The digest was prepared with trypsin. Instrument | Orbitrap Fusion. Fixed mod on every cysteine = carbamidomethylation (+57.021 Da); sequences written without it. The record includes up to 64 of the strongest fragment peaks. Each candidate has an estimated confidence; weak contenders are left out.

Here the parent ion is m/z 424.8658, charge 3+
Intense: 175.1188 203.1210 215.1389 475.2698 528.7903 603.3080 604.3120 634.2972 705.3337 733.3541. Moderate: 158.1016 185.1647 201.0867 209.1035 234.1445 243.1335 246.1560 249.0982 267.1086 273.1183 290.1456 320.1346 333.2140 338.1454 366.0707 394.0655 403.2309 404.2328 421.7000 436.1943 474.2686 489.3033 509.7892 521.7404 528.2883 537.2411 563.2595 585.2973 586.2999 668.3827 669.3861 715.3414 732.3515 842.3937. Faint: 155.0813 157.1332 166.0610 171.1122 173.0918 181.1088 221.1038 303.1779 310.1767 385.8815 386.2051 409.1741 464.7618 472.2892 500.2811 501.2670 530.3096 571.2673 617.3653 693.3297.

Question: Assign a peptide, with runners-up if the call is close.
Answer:
- MVAEHAAGMEAR, 99%

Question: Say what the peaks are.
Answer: 175.1188 is y1, 203.1210 is a2, 246.1560 is y2, 320.1346 is internal AEH-H2O, 338.1454 is internal AEH, 421.7000 is y8^2+, 521.7404 is y10^2+, 563.2595 is y5, 634.2972 is y6, 705.3337 is y7, 842.3937 is y8

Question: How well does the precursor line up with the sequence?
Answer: The error is +0.4 ppm relative to the theoretical m/z of 424.8656.

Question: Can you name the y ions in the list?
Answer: y1, y2, y5, y6, y7, y8 and y10.

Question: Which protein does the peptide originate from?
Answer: Transcriptional regulator, LysR family (SPO3301, Q5LNB1, Ruegeria pomeroyi), residues 63 to 74.